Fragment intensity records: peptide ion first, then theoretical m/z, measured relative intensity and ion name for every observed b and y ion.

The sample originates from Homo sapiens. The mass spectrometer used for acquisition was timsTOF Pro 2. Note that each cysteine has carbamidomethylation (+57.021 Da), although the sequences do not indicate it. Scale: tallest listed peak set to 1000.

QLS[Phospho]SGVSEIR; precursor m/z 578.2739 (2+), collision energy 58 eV
175.119 163 y1
242.150 84 b2
288.203 539 y2
409.148 91 b3
417.246 193 y3
496.180 139 b4
504.278 1000 y4
603.346 432 y5
660.367 748 y6
747.400 401 y7
914.398 31 y8

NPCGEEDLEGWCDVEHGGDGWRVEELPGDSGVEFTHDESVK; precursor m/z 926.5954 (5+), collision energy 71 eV
289.145 602 y5(2+)
333.213 466 y3
372.134 557 b3
408.198 886 y7(2+)
429.155 864 b4
462.256 682 y4
546.254 841 y9(2+)
558.198 602 b5
577.283 830 y5
624.299 455 y11(2+)
667.815 830 y12(2+)
714.342 250 y6
802.267 1000 b7
802.365 227 y15(2+)
815.389 920 y7
915.351 136 b8
962.458 682 y8
964.365 227 b16(2+)
1044.394 614 b9
1091.500 102 y9
1328.035 216 b23(2+)
1351.620 534 y25(2+)
1506.671 273 y14
1603.724 398 y15

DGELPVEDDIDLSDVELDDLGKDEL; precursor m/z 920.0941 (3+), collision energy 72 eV
173.056 212 b2
261.145 239 y2
281.148 113 y5(2+)
302.098 1000 b3
376.171 124 y3
395.203 122 y7(2+)
415.182 667 b4
504.266 155 y4
509.259 83 y9(2+)
512.235 349 b5
561.288 910 y5
573.780 20 y10(2+)
611.304 144 b6
623.314 142 y11(2+)
674.372 441 y6
724.344 106 y13(2+)
740.346 354 b7
789.399 496 y7
855.373 225 b8
904.426 633 y8
952.455 122 y17(2+)
970.400 207 b9
1017.510 453 y9
1074.489 77 y19(2+)
1083.484 146 b10
1146.552 347 y10
1172.550 194 y21(2+)
1198.511 541 b11
1245.621 79 y11
1293.613 124 y23(2+)
1311.595 140 b12
1360.648 50 y12
1398.627 83 b13
1447.680 153 y13
1513.654 212 b14
1560.764 68 y14
1612.722 20 b15
1675.791 167 y15
1741.765 45 b16
1788.875 25 y16
1903.902 135 y17
1969.876 47 b18

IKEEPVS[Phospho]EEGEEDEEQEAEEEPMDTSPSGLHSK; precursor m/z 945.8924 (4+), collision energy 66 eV
234.145 309 y2
242.186 184 b2
363.201 368 y7(2+)
371.204 569 y3
371.229 318 b3
457.241 229 y9(2+)
484.288 282 y4
500.271 435 b4
514.754 390 y10(2+)
541.309 354 y5
580.274 516 y11(2+)
589.753 242 b10(2+)
597.324 229 b5
628.341 816 y6
628.801 1000 y12(2+)
693.322 282 y13(2+)
696.393 273 b6
718.795 301 b12(2+)
725.394 856 y7
757.843 359 y14(2+)
776.309 269 b13(2+)
812.426 529 y8
822.365 269 y15(2+)
840.830 341 b14(2+)
857.883 619 y16(2+)
905.351 229 b15(2+)
913.474 453 y9
922.404 296 y17(2+)
986.434 202 y18(2+)
992.434 166 b8
1028.501 296 y10
1033.902 251 b17(2+)
1050.955 179 y19(2+)
1115.476 296 y20(2+)
1121.476 197 b9
1133.942 359 b19(2+)
1159.541 238 y11
1172.990 287 y21(2+)
1178.498 121 b10
1198.463 202 b20(2+)
1237.511 197 y22(2+)
1256.594 350 y12
1262.984 273 b21(2+)
1307.540 175 b11
1330.543 318 y24(2+)
1385.637 112 y13
1434.544 215 b24(2+)
1436.583 238 b12
1514.679 94 y14
1551.610 233 b13
1643.722 161 y15
1705.679 184 b30(2+)
1714.759 157 y16
1809.695 90 b15
1843.801 45 y17
1937.754 197 b16

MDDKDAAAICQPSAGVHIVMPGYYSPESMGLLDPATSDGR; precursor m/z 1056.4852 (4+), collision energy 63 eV
232.140 224 y2
247.075 183 b2
347.167 155 y3
352.172 222 y7(2+)
362.102 139 b3
434.199 196 y4
466.213 183 b9(2+)
490.197 116 b4
522.770 227 y10(2+)
535.247 302 y5
605.224 142 b5
606.284 106 y6
660.317 198 y13(2+)
676.261 126 b6
702.300 150 b13(2+)
703.337 1000 y7
737.819 131 b14(2+)
747.298 137 b7
773.364 255 y15(2+)
816.880 152 y16(2+)
818.335 253 b8
818.364 454 y8
884.393 121 b17(2+)
931.419 131 b9
931.448 304 y9
940.935 111 b18(2+)
979.944 206 y18(2+)
990.469 139 b19(2+)
1044.532 57 y10
1055.990 80 b20(2+)
1056.981 167 y20(2+)
1091.450 80 b10
1101.553 294 y11
1104.516 167 b21(2+)
1133.027 119 b22(2+)
1214.558 88 b23(2+)
1219.508 64 b11
1232.594 162 y12
1296.090 93 b24(2+)
1297.107 237 y24(2+)
1319.626 131 y13
1339.606 116 b25(2+)
1448.669 116 y14
1452.654 62 b27(2+)
1496.170 82 b28(2+)
1545.721 113 y15
1561.690 119 b29(2+)
1590.201 124 b30(2+)
1632.753 31 y16
1809.855 103 y35(2+)
1844.843 101 b35(2+)
1979.931 103 b19

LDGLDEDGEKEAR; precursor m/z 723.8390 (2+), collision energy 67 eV
175.119 430 y1
229.118 836 b2
246.156 624 y2
286.140 563 b3
375.199 594 y3
503.294 309 y4
514.251 236 b5
632.336 400 y5
689.358 1000 y6
804.385 552 y7
933.427 260 y8
944.384 285 b9
1048.454 655 y9
1161.538 327 y10
1218.560 279 y11
1333.587 461 y12

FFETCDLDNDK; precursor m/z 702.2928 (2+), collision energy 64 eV
262.140 724 y2
295.144 603 b2
376.183 840 y3
424.187 276 b3
491.210 1000 y4
604.294 795 y5
685.265 64 b5
719.321 391 y6
879.351 340 y7
980.399 865 y8
1109.442 391 y9
1256.510 70 y10
1257.473 308 b10

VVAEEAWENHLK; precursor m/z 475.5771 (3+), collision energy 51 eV
199.144 726 b2
260.197 798 y2
270.181 1000 b3
397.256 786 y3
399.224 131 b4
511.299 571 y4
640.341 798 y5
826.421 762 y6
897.458 524 y7
1026.500 643 y8